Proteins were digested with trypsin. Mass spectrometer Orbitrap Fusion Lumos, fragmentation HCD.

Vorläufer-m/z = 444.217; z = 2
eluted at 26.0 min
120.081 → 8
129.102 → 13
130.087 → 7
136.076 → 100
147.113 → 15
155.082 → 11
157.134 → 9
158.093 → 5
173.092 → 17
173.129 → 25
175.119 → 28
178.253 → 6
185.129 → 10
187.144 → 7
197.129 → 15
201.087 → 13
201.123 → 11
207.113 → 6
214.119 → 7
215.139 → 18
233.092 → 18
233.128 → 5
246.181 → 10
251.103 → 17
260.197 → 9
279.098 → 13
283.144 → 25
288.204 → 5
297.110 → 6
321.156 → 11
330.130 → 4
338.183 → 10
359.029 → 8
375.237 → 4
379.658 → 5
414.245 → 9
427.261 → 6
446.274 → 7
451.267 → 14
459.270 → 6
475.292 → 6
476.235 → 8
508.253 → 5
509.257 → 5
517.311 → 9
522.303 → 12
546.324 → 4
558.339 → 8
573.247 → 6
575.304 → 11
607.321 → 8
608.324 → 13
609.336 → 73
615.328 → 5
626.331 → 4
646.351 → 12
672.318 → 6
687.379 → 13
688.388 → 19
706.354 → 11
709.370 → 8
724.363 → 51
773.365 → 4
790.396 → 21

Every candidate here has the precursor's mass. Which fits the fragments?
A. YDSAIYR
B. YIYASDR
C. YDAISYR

A, that is, YDSAIYR.

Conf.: 99%
Fragment assignments:
ion	m/z
imm. Y	136.076
internal AI-28	157.134
y1-17	158.093
y1	175.119
internal AI	185.129
a2	251.103
b2	279.098
y2-17	321.156
y2	338.183
y3	451.267
y4	522.303
y5	609.336
y6-18	706.354
y6	724.363